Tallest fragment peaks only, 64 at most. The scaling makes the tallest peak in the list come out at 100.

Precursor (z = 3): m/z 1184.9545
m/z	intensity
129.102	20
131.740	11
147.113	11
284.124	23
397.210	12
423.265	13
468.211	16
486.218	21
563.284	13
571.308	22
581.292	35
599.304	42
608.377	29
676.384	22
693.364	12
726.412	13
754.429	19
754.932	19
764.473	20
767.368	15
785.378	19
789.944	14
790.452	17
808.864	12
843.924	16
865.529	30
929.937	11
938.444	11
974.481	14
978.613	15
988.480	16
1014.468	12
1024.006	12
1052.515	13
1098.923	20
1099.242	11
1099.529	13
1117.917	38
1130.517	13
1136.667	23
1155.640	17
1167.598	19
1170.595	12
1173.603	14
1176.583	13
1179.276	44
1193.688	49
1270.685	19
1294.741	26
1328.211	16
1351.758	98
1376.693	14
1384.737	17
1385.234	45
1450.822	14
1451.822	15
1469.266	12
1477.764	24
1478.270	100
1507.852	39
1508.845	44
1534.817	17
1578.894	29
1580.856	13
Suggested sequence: TTGPEIWNDTEGKADIFVAGVGTGGTITGVGKYLK - 90%
Calculated mass: 3551.8148 Da; Bond coverage: 18 of 34; Neutral mass: 3551.842 Da; Order not shown by the fragments: T1-E5, N8-D9, T10-F17, G25-T26, G29-V30, G31-K32, Y33-L34
Annotation: 129.102 y1-H2O; 147.113 y1; 284.124 GPE internal; 397.210 GPEI internal; 423.265 y3; 468.211 b5-H2O; 486.218 b5; 571.308 a6; 581.292 b6-H2O; 599.304 b6; 608.377 y5; 676.384 y14++; 754.429 y16++; 754.932 y16++ iso1; 764.473 y7; 767.368 b7-H2O; 785.378 b7; 789.944 y17++; 790.452 y17++ iso1; 865.529 y8; 929.937 b17-NH3++; 938.444 b17++; 978.613 y9; 1014.468 b9; 1136.667 y11; 1179.276 parent-NH3+++; 1193.688 y12; 1294.741 y13; 1351.758 y14; 1384.737 y28++; 1385.234 y28++ iso1; 1450.822 y15; 1451.822 y15 iso1; 1469.266 y29-NH3++; 1477.764 y29++; 1507.852 y16; 1508.845 y16 iso1; 1578.894 y17

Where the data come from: This one is from Akkermansia muciniphila ATCC BAA-835. Experimental condition: strain: MucT (ATCC BAA-835); material: cells; medium: basal medium; treatment: vehicle control; time: 21 h. Cleavage enzyme: trypsin. Instrument = Orbitrap Exploris 480; fragmentation = HCD.